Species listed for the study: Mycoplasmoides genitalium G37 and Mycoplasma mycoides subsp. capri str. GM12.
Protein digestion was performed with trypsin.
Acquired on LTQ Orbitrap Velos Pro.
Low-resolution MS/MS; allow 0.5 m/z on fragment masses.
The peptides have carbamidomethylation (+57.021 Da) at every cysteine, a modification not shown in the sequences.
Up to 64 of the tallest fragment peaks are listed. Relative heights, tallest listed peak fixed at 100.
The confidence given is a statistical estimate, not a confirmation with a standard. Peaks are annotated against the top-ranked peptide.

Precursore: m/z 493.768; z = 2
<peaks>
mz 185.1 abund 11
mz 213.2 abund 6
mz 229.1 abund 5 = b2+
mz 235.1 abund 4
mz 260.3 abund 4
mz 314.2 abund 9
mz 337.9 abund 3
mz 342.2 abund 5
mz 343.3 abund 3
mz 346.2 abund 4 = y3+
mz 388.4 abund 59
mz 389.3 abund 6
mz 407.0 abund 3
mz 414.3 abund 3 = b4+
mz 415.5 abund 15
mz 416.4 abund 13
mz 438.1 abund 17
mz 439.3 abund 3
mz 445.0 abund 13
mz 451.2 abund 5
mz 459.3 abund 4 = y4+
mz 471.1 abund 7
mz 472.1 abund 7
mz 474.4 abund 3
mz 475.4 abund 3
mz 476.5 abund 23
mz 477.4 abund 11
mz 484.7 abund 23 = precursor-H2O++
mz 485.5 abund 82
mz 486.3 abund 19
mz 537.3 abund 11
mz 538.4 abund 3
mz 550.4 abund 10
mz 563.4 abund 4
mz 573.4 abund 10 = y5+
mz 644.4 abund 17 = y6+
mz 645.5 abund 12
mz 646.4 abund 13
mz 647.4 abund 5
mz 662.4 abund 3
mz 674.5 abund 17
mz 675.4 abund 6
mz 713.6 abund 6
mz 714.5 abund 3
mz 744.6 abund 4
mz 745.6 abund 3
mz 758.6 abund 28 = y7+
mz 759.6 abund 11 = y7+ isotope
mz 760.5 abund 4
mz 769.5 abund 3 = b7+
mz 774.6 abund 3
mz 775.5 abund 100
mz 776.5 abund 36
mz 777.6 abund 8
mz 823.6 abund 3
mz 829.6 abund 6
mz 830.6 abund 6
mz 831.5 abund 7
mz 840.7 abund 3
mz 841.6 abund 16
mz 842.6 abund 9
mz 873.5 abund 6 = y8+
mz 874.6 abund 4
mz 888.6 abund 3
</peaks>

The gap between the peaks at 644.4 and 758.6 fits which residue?
Spacing 114.2 -> asparagine (N), residue mass 114.0.

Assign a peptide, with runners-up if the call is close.
IDNANLQAK, 0.99

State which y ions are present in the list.
y3, y4, y5, y6, y7 and y8.

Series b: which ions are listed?
b2, b4 and b7.